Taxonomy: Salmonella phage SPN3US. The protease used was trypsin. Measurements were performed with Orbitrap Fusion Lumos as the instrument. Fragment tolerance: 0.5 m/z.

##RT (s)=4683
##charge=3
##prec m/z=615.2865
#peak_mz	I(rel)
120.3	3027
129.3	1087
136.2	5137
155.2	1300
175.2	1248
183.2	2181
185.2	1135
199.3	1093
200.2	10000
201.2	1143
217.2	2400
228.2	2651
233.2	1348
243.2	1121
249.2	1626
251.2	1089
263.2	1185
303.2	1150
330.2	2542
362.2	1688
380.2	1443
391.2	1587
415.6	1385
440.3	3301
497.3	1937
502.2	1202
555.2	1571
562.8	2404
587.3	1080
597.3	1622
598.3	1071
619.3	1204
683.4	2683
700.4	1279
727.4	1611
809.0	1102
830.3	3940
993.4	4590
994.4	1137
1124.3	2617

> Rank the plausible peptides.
{"NLYSELMYFQDHAGR": "99%"}

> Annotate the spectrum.
immonium F: 120.3
immonium Y: 136.2
y1: 175.2
a2: 200.2
b2: 228.2
y3: 303.2
b3: 391.2
y7(2+): 415.6
y4: 440.3
y8(2+): 497.3
y5: 555.2
y9(2+): 562.8
y10(2+): 619.3
y6: 683.4
y12(2+): 727.4
y13(2+): 809.0
y7: 830.3
y8: 993.4
y8 M+1: 994.4